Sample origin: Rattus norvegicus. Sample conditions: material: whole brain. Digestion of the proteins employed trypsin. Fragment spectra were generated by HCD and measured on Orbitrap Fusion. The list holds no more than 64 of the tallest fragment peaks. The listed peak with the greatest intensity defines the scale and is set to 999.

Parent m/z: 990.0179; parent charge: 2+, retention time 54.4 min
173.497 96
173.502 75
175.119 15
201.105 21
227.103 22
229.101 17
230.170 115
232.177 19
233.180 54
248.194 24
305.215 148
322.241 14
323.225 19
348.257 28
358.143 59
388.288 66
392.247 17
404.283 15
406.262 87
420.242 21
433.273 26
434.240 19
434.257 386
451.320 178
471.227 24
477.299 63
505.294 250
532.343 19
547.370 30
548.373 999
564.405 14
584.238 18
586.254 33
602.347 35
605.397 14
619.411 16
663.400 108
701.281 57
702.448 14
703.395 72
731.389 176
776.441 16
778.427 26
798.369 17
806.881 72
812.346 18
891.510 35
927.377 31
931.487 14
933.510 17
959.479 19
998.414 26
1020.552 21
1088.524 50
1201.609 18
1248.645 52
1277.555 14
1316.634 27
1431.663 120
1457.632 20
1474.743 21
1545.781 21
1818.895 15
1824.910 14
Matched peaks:
y2+ 548.37
b1+ 434.26
b2+ 505.29
y1+ 451.32
b4+ 731.39
whole tag 305.22
b10+ 1431.66
y3+ 663.40
a1+ 406.26
a4+ 703.40
a2+ 477.30
int. EPM 358.14
int. PMELDD 701.28
y8+ 1248.65
b7+ 1088.52
y5+ 891.51
b3+ 602.35
int. PMELD 586.25
b9+ 1316.63
y4+ 778.43
int. PMEL 471.23
int. PE 227.10
y6+ 1020.55
int. PM-CO 201.11
y10+ 1474.74
y11+ 1545.78
b6+ 959.48
int. PEPME 584.24
b8+ 1201.61
int. PM 229.10
a6+ 931.49
First choice: [+304.2071]-EAPEPMELDDPK[+304.2071] (99%)
Modifications: a TMTpro tag on the N-terminus and a TMTpro tag on K12 | Calculated monoisotopic mass: 1978.0214 Da | Precursor mass error: -0.1 ppm | Share of listed intensity explained: 76% | Bond coverage: 10 of 11 | Measured neutral mass: 1978.021 Da | Stretches of unproven order: P5-M6